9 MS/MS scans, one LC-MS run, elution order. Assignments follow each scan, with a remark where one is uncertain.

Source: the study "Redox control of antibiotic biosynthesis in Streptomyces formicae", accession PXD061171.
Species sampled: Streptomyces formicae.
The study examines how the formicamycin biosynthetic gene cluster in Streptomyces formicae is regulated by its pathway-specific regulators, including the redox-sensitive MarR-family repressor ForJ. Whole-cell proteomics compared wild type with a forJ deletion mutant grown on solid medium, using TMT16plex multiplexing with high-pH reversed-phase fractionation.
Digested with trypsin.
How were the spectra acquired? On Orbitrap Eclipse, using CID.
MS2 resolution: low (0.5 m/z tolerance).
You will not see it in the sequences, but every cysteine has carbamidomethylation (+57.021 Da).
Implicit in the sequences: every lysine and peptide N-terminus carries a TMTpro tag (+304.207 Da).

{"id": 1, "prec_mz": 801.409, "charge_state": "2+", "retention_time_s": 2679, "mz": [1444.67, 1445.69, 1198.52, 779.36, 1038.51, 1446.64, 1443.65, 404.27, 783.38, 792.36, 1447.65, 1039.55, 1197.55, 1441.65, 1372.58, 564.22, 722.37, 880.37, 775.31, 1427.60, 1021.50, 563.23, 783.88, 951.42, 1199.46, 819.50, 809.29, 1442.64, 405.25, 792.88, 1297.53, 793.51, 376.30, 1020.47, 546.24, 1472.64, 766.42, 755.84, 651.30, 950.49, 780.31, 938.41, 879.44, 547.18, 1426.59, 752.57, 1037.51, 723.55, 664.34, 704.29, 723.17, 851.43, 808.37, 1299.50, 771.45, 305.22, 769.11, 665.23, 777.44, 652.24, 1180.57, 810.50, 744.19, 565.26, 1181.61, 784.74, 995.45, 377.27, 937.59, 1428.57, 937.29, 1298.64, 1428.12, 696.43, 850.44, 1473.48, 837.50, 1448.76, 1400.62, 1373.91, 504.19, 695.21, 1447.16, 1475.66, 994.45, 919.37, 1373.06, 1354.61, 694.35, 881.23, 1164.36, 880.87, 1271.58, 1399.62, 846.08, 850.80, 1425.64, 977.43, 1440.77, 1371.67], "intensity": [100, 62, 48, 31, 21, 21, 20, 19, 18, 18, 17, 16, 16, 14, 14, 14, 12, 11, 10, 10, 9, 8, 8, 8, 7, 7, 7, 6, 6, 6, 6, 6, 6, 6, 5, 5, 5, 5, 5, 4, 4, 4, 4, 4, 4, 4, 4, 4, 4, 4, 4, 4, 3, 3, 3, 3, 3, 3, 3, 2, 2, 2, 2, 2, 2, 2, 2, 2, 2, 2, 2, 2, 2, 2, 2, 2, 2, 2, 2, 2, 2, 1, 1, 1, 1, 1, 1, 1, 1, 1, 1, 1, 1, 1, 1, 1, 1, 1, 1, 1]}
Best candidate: VCSAAGSTPYQR isolated at M+1
Estimated confidence: near certain
Close rivals: -
Assignments: 1038.51 b8, 404.27 b1, 1039.55 b8 iso1, 1197.55 y11, 564.22 b2, 722.37 b4, 775.31 b5-H2O, 1021.50 b8-NH3, 563.23 y4, 405.25 b1 iso1, 651.30 b3, 950.49 y9, 879.44 y8, 1426.59 b11, 1037.51 y10, 664.34 y5, 704.29 b4-H2O, 808.37 y7, 652.24 b3 iso1, 1180.57 y11-NH3, 565.26 b2 iso1, 937.59 b7, 850.44 b6

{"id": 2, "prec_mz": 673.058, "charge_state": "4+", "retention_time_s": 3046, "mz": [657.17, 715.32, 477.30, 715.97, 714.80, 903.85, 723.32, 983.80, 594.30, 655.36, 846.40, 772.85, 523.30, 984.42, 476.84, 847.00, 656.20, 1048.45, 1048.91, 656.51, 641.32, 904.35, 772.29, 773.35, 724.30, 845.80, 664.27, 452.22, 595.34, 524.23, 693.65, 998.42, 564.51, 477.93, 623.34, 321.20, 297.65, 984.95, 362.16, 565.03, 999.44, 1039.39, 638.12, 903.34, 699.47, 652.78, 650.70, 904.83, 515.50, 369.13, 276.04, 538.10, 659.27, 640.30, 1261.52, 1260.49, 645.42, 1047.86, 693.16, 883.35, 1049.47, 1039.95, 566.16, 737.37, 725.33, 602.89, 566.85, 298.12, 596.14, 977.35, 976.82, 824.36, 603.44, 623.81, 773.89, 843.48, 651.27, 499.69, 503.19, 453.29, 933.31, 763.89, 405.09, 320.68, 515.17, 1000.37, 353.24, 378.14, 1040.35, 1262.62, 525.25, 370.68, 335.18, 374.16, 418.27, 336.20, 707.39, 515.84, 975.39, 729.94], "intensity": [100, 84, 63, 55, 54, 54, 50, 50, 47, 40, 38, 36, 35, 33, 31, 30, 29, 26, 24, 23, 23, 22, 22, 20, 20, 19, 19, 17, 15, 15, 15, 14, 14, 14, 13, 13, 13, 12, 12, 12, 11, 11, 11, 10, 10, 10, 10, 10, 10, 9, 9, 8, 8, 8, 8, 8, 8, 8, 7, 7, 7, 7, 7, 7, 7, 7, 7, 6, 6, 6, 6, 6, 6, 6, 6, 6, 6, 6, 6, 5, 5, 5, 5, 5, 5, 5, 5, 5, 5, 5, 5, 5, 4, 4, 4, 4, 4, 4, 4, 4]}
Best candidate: M(+15.99)AAECDFDPAEHGLSPHEAQR isolated at M+1
Estimated confidence: near certain
Close rivals: -
Assignments: 477.30 y13^3+, 714.80 y13^2+ or b10^2+, 903.85 y16^2+, 723.32 b4, 983.80 y17^2+, 594.30 b3, 846.40 y15^2+, 772.85 y14^2+, 523.30 b2, 724.30 b4 iso1, 452.22 b1, 595.34 b3 iso1, 524.23 b2 iso1, 998.42 b6, 623.34 y5-NH3, 999.44 b6 iso1, 515.50 y14^3+, 369.13 y6^2+, 640.30 y5, 1047.86 y18^2+, 883.35 b5, 737.37 y6, 824.36 y7, 503.19 y4, 453.29 b1 iso1, 374.16 y3

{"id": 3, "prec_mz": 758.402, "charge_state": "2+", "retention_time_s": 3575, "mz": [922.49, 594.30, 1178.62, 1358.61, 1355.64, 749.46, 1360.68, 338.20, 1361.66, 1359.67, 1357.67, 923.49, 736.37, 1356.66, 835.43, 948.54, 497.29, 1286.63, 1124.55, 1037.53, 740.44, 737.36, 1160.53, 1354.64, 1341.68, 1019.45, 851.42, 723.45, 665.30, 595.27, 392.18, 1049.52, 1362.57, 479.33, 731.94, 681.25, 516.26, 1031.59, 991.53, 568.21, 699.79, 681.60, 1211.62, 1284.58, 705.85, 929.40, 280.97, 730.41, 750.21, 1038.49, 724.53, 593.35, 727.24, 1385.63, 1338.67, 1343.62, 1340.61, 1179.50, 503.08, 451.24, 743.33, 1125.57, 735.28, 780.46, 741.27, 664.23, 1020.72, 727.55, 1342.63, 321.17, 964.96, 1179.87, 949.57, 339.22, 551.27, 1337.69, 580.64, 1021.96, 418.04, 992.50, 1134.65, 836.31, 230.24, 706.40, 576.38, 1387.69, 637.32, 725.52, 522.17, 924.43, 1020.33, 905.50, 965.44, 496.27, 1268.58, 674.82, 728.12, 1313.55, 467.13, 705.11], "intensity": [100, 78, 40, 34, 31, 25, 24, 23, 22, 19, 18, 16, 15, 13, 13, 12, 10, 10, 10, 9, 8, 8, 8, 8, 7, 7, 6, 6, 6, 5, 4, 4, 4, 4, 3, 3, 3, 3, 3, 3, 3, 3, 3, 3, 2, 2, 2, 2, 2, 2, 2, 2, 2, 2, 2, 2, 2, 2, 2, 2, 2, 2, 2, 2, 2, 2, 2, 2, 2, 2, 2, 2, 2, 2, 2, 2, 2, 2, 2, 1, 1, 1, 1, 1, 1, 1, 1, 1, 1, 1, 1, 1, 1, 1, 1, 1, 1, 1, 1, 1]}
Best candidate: SSN(+0.98)AAVLTEYR
Estimated confidence: near certain
Close rivals: -
Assignments: 922.49 y8, 594.30 b3, 1178.62 b9, 749.46 parent-H2O^2+, 338.20 y2, 923.49 y8 iso1, 736.37 b5, 835.43 b6, 948.54 b7, 1124.55 y10, 1037.53 y9, 737.36 b5 iso1, 1160.53 b9-H2O, 1341.68 b10, 1019.45 y9-H2O, 851.42 y7, 665.30 b4, 595.27 b3 iso1, 392.18 b1, 1049.52 b8, 479.33 b2, 681.25 y5, 1031.59 b8-H2O, 568.21 y4, 1038.49 y9 iso1, 1179.50 b9 iso1, 1125.57 y10 iso1, 1342.63 b10 iso1, 949.57 b7 iso1, 836.31 b6 iso1, 1020.33 y9-H2O iso1

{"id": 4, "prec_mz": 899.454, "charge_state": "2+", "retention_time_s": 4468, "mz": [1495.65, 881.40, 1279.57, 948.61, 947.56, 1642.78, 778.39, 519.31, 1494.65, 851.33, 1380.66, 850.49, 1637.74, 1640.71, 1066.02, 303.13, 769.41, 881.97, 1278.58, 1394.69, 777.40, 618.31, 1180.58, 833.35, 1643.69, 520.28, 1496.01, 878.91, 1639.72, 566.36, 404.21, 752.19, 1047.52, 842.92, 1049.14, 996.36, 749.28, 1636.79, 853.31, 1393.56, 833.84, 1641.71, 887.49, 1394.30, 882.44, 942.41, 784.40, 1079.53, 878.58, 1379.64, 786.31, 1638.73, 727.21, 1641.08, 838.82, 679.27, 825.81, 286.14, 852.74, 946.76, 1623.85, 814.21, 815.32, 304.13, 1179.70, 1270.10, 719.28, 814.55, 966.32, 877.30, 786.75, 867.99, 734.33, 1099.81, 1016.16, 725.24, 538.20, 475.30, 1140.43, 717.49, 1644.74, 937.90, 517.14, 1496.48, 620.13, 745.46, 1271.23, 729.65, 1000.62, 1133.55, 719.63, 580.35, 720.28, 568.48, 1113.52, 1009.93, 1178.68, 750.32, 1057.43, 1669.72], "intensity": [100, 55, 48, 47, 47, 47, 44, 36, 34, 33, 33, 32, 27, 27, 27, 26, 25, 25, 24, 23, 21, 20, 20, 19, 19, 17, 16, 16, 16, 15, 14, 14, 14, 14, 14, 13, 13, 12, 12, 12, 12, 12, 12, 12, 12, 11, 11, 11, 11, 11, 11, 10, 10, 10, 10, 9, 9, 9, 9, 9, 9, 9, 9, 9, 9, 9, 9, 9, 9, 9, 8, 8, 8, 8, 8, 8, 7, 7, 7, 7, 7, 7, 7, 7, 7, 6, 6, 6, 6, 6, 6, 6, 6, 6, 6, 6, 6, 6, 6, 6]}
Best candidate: VDVTLDVMSDDQ(+0.98)R
Estimated confidence: likely
Close rivals: VDVTLDVMSDDQR isolated at M+1 (long shot)
A deamidated peptide is hard to tell from a heavier isotope of the unmodified one.
Assignments, taking the likeliest candidate: 1279.57 y11, 947.56 b6, 519.31 b2, 1494.65 b11, 851.33 y7, 1394.69 y12, 618.31 b3, 1180.58 y10, 833.35 y7-H2O, 404.21 b1, 752.19 y6, 1079.53 y9, 1379.64 b10, 286.14 y2-H2O, 1623.85 b12, 304.13 y2, 719.28 b4, 814.55 b5-H2O, 966.32 y8, 517.14 y4-NH3

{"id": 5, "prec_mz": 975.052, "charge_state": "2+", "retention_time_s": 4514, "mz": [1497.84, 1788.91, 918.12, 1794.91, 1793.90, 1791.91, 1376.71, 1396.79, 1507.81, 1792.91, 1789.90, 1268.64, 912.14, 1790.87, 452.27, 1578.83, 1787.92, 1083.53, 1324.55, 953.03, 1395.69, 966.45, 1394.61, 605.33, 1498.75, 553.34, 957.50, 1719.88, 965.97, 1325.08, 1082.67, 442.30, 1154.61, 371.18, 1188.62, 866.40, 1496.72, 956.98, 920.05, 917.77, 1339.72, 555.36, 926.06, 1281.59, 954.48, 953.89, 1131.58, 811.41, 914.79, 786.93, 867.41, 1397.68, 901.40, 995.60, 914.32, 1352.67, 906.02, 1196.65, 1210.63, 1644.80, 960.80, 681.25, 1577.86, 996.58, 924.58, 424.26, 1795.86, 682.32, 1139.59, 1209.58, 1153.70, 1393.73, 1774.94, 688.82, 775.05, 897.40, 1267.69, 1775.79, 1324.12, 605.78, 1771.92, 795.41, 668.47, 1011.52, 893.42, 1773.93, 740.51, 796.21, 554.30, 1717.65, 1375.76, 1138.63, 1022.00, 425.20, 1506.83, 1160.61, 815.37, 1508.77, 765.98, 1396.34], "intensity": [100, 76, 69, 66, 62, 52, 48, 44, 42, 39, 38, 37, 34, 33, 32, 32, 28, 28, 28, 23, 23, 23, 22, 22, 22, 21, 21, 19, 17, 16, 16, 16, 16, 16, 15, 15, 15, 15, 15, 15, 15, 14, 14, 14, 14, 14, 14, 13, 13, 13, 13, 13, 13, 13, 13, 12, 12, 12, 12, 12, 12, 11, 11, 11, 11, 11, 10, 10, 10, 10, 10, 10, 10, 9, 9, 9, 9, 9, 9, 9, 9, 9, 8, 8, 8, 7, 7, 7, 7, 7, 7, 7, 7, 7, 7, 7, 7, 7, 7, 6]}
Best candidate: FTGANASANAALLAPVR isolated at M+1
Estimated confidence: likely
Close rivals: FTGAN(+0.98)ASANAALLAPVR (long shot)
A deamidated peptide is hard to tell from a heavier isotope of the unmodified one.
Assignments, taking the likeliest candidate: 1376.71 b12-NH3, 452.27 b1, 1395.69 y15, 553.34 b2, 1082.67 y11, 442.30 y4, 371.18 y3, 866.40 b6, 1496.72 y16, 555.36 y5, 995.60 y10, 681.25 b4, 1577.86 b14, 924.58 y9, 424.26 a1 or y4-H2O, 1209.58 b10, 1153.70 y12, 1393.73 b12, 1774.94 b16 iso1, 1267.69 y13, 795.41 b5, 668.47 y6, 1773.93 b16, 554.30 b2 iso1, 1375.76 b12-H2O, 1138.63 b9, 1506.83 b13

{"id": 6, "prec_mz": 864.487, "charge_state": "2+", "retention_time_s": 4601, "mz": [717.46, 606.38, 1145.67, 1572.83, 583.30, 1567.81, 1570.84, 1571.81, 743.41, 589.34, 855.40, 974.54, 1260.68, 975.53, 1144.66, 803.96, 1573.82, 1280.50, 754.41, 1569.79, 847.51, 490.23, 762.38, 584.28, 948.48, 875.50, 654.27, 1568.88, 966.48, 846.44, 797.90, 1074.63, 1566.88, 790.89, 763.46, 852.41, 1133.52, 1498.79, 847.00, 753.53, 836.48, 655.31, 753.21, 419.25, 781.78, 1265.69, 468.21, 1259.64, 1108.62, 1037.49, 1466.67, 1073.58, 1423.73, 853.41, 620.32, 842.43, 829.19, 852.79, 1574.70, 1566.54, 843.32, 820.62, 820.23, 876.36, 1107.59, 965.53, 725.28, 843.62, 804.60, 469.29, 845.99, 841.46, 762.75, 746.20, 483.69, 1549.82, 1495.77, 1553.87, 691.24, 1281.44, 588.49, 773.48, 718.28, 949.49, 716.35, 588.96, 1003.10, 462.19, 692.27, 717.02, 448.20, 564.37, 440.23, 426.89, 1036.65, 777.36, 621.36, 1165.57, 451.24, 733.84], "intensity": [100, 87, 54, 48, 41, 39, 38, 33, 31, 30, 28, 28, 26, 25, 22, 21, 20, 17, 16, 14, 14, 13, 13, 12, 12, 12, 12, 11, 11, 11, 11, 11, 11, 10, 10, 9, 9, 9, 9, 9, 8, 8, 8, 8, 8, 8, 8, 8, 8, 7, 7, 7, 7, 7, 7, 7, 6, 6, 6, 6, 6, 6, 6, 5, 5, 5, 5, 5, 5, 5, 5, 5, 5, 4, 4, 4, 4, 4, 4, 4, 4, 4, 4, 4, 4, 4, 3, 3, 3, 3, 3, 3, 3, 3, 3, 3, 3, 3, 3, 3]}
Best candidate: YDAVVIAAGSTISR isolated at M+1
Estimated confidence: very likely
Close rivals: -
Assignments: 583.30 b2, 974.54 y10, 1144.66 y12, 762.38 y8, 584.28 b2 iso1, 875.50 y9, 654.27 b3, 852.41 b5, 753.53 b4, 468.21 b1, 1259.64 y13, 1073.58 y11, 620.32 y6, 876.36 y9 iso1, 1107.59 b8, 965.53 b6, 691.24 y7, 440.23 a1, 1036.65 b7, 621.36 y6 iso1

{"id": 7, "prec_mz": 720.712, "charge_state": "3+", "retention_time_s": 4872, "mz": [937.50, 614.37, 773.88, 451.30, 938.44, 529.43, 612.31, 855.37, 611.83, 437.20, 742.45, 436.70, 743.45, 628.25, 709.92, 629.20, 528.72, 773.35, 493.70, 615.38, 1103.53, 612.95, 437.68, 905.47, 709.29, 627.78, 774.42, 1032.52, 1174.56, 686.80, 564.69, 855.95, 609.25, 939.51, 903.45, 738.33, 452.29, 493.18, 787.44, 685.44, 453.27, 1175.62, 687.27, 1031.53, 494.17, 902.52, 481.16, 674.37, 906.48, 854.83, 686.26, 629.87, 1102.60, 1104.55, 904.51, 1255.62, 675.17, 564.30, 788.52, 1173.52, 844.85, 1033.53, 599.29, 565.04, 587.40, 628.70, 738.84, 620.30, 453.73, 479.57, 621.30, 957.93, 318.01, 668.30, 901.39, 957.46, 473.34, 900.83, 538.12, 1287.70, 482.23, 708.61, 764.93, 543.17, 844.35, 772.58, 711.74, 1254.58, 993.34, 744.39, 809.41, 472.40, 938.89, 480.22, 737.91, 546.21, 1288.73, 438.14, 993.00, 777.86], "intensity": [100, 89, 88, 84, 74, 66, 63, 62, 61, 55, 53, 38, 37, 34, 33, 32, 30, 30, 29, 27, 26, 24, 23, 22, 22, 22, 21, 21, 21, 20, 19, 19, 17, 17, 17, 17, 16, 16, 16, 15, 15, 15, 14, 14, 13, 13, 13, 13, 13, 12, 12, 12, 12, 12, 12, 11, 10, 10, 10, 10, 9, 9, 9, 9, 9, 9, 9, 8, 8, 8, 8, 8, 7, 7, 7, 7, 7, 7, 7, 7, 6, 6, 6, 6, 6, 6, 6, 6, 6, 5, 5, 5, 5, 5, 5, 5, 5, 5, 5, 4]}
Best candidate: EADHDIAAEDLSDLLAR isolated at M+2
Estimated confidence: very likely
Close rivals: -
Assignments: 437.20 b5^2+, 528.72 b7^2+, 686.80 b10^2+, 564.69 b8^2+, 493.18 b6^2+, 787.44 y7, 1031.53 y9, 902.52 y8, 674.37 y6, 1102.60 y10, 788.52 y7 iso1, 1173.52 y11, 587.40 y5 or y11^2+, 620.30 b3, 472.40 y4

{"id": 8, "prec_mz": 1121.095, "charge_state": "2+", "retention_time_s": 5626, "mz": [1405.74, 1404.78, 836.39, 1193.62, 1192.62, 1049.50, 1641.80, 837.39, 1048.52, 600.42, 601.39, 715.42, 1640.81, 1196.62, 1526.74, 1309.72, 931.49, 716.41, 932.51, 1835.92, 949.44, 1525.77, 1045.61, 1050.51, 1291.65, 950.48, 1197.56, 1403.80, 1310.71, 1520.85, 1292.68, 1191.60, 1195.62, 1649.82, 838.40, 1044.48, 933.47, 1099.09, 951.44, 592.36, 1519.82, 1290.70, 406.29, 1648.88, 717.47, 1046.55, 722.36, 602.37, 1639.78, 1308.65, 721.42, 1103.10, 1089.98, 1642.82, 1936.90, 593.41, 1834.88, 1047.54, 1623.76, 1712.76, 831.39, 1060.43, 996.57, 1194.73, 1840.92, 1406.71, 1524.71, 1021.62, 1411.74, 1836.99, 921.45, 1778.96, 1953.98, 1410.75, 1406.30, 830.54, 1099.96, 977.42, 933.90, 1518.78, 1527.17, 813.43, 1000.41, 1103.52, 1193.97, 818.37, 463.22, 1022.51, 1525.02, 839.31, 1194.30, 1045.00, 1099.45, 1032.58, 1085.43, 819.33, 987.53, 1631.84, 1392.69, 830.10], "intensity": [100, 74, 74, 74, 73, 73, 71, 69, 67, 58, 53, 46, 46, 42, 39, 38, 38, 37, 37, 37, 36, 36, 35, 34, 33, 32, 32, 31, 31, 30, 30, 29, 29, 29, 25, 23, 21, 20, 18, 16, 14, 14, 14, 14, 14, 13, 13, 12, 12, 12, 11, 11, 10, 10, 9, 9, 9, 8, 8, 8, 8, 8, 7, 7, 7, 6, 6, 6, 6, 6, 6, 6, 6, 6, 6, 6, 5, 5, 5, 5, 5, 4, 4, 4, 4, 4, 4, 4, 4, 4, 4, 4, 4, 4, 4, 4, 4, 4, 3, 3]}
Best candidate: TGEEDLVFITDDAQLLR isolated at M+2
Estimated confidence: very likely
Close rivals: TGEEDLVFITDDAQ(+0.98)LLR isolated at M+1 (long shot)
A deamidated peptide is hard to tell from a heavier isotope of the unmodified one.
Assignments, taking the likeliest candidate: 836.39 b5, 1048.52 b7, 600.42 y5, 715.42 y6, 931.49 y8, 949.44 b6, 1403.80 y12, 1191.60 y10, 1195.62 b8, 1044.48 y9, 592.36 b3, 1290.70 y11, 406.29 b1, 1639.78 b12, 1308.65 b9, 721.42 b4, 1524.71 b11, 921.45 a6, 830.54 y7, 1518.78 y13, 813.43 y7-NH3, 818.37 b5-H2O, 463.22 b2, 1392.69 b10-NH3

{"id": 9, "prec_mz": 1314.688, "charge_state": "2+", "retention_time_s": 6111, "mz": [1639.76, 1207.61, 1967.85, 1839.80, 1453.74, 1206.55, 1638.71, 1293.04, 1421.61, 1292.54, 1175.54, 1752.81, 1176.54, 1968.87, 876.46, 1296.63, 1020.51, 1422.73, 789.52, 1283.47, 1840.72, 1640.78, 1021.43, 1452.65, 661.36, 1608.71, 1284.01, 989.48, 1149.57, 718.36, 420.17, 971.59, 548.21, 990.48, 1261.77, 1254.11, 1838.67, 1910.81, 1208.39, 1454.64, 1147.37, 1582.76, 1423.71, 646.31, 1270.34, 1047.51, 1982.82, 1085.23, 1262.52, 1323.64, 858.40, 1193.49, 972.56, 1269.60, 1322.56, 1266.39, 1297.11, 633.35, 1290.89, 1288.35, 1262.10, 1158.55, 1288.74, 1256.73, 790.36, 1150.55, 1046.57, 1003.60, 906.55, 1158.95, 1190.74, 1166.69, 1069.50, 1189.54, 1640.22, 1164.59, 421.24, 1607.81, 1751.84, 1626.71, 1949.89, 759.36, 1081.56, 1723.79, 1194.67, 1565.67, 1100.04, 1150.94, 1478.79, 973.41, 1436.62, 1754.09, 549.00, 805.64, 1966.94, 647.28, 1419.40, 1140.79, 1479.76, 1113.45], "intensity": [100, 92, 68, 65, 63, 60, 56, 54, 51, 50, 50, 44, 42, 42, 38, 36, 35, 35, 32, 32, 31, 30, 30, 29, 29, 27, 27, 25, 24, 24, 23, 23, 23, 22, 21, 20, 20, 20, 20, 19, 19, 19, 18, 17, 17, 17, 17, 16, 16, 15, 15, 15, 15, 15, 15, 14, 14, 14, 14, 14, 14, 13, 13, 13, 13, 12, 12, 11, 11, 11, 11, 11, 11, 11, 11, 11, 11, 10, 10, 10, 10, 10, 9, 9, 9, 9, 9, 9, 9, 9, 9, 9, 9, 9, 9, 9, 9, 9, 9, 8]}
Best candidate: DQLGASLGEFVGEN(+0.98)FLSADVVR
Estimated confidence: toss-up
Close rivals: DQLGASLGEFVGENFLSADVVR isolated at M+1 (toss-up)
A deamidated peptide is hard to tell from a heavier isotope of the unmodified one.
Assignments, taking the likeliest candidate: 1639.76 y15, 1207.61 y11, 1967.85 y19, 1839.80 y17, 1453.74 y13, 1421.61 b11, 1175.54 b9, 1752.81 y16, 1176.54 b9 iso1, 1968.87 y19 iso1, 876.46 b6, 1422.73 b11 iso1, 789.52 b5, 1840.72 y17 iso1, 661.36 b3, 989.48 b7, 718.36 b4, 420.17 b1, 971.59 b7-H2O, 548.21 b2, 1910.81 y18, 1454.64 y13 iso1, 1582.76 y14, 646.31 y6, 1982.82 b16, 858.40 b6-H2O, 1322.56 b10, 633.35 a3, 1158.55 b9-NH3, 790.36 b5 iso1, 1046.57 b8, 906.55 y8, 1189.54 y11-H2O, 1607.81 b13, 1949.89 y19-H2O, 759.36 y7, 1565.67 y14-NH3, 1478.79 b12, 1436.62 y13-NH3, 647.28 y6 iso1, 1479.76 b12 iso1